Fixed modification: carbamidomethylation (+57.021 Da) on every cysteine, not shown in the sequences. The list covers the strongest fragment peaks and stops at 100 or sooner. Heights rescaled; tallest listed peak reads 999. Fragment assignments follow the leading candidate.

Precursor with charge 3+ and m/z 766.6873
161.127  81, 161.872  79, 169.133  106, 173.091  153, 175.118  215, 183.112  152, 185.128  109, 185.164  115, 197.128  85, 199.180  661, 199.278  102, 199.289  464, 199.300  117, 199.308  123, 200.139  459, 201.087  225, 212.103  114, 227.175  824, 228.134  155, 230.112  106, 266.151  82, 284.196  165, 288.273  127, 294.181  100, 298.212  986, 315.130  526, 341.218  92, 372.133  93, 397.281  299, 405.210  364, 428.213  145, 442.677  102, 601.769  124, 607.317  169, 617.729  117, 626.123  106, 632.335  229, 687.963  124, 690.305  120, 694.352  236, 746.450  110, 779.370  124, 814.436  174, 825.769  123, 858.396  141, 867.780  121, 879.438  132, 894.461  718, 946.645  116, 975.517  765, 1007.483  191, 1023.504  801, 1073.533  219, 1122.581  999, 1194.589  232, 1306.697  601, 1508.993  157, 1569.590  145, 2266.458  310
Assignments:
m/z 175.118: y1 +R
m/z 405.210: y3 +TE
m/z 632.335: y5 +NL
m/z 779.370: y6 +M[Oxidation]
m/z 1007.483: y8 +EV
m/z 201.087: b2 +AE
m/z 315.130: b3 +N
m/z 428.213: b4 +L
m/z 814.436: y7-CH4SO
m/z 173.091: a2
Likeliest peptide: AENLFEQTTQEEVM[Oxidation]NLTER
Match confidence: strong
Explained intensity: 16%
Bonds covered: 8 of 18
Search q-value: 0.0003
Protein: Putative rhoptry associated membrane antigen (A0A3Q0KHA7)
Organism: Schistosoma mansoni
Further peaks fit a co-eluting peptide: LIALVESLSGQQFK [z=2] - b2 227.175, y2 294.181, b3 298.212, y5 607.317, y6 694.352, y8 894.461, y9 1023.504, y10 1122.581, y12 1306.697

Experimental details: The sample is from Schistosoma mansoni. Protease for the digest: trypsin. Measurements were performed with Q Exactive HF as the instrument.